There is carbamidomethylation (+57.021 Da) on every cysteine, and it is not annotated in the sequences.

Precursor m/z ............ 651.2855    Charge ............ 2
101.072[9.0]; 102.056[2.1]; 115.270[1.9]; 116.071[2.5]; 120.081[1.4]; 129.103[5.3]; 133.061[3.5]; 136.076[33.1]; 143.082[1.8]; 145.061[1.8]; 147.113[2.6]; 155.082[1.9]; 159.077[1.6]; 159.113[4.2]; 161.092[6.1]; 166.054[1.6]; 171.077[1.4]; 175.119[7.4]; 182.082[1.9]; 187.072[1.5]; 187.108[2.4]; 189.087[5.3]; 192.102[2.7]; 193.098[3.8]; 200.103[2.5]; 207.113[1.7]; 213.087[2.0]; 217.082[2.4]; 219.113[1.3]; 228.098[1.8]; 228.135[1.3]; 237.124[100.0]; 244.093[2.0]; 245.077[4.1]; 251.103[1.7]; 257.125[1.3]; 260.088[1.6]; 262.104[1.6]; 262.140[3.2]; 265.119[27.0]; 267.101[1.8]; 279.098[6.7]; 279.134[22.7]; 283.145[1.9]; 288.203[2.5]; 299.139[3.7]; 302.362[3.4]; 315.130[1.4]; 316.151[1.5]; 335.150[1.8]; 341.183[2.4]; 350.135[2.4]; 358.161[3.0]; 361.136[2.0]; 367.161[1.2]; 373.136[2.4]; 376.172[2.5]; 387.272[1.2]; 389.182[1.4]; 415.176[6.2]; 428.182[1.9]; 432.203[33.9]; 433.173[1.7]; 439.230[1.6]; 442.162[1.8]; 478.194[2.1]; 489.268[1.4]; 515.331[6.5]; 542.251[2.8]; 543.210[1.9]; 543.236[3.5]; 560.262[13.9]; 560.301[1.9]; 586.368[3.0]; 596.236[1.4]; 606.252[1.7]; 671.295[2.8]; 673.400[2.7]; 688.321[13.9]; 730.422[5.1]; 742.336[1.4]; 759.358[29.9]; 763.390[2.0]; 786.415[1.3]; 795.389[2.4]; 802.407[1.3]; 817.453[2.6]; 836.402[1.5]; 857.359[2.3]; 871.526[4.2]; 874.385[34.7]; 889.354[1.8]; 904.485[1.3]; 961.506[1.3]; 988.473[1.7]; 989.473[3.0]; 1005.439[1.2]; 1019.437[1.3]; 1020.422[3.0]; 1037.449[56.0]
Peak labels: 175.119 (y1 +R); 335.150 (y2 +C); 432.203 (y3 +P); 560.262 (y4 +Q); 688.321 (y5 +Q); 759.358 (y6 +A); 874.385 (y7 +N(+0.98)); 1037.449 (y8 +Y); 265.119 (b2 +TY); 428.182 (b3 +Y); 543.210 (b4 +N(+0.98)); 415.176 (y3-NH3); 542.251 (y4-H2O); 543.236 (y4-NH3); 671.295 (y5-NH3); 742.336 (y6-NH3); 857.359 (y7-NH3); 1020.422 (y8-NH3); 596.236 (b5-H2O); 237.124 (a2); 159.077 (internal N(+0.98)A-CO); 187.072 (internal N(+0.98)A); 200.103 (internal AQ); 251.103 (internal YN(+0.98)-CO); 257.125 (internal QQ); 279.098 (internal YN(+0.98)); 315.130 (internal N(+0.98)AQ); 350.135 (internal YN(+0.98)A); 442.162 (internal YYN(+0.98)); 478.194 (internal YN(+0.98)AQ); 101.072 (imm(Q)); 136.076 (imm(Y))
Shortlist:
- TYYN(+0.98)AQQPCR 0.99
Mods: deamidation on N4
Error: +4.5 ppm
Neutral mass: 1300.556 Da
Order not fixed by the main ion series: T1-Y2

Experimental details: The biological material was derived from Legionella pneumophila. Enzyme: trypsin. Instrument and fragmentation method: Q Exactive, HCD.